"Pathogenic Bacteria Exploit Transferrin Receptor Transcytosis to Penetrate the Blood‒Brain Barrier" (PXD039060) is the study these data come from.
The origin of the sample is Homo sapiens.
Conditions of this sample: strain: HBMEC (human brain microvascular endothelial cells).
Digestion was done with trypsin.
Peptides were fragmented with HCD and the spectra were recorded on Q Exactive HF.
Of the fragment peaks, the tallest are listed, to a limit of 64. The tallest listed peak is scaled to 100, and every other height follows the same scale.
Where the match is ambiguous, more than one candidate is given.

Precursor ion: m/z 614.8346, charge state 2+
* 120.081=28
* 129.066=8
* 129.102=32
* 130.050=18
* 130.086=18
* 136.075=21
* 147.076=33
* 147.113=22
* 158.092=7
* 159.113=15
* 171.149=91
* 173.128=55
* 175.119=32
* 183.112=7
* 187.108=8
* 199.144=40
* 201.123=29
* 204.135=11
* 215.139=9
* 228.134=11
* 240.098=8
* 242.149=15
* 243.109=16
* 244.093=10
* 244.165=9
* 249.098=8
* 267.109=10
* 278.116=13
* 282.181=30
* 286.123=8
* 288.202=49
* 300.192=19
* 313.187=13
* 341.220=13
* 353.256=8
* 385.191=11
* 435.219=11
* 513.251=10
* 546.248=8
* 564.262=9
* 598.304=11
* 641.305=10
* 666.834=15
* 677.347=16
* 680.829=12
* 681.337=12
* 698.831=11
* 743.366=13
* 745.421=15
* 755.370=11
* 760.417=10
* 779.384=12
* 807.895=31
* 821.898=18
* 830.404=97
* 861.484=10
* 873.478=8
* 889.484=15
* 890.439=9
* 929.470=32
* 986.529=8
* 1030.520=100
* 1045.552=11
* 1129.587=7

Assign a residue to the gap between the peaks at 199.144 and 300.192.
It works out to 101.048, which fits threonine (T) (residue mass 101.048).

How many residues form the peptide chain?
It has 10 residues.

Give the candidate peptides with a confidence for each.
VVTVSEYYLR - confident, 99%

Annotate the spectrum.
m/z 1030.520: y8
m/z 830.404: y6
m/z 171.149: a2
m/z 173.128: internal VT-CO
m/z 288.202: y2
m/z 199.144: b2
m/z 929.470: y7
m/z 175.119: y1
m/z 282.181: b3-H2O
m/z 201.123: internal VT
m/z 136.075: imm(Y)
m/z 300.192: b3
m/z 159.113: internal VS-CO
m/z 743.366: y5
m/z 187.108: internal VS
m/z 1129.587: y9
m/z 158.092: y1-NH3
m/z 183.112: internal VT-H2O

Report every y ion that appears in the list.
y1, y2, y5, y6, y7, y8 and y9.

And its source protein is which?
G-patch domain and KOW motifs-containing protein (GPKOW, Q92917), residues 281 to 290.

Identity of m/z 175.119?
The signal at m/z 175.119 corresponds to y1, namely the last residue (R), charge 1+.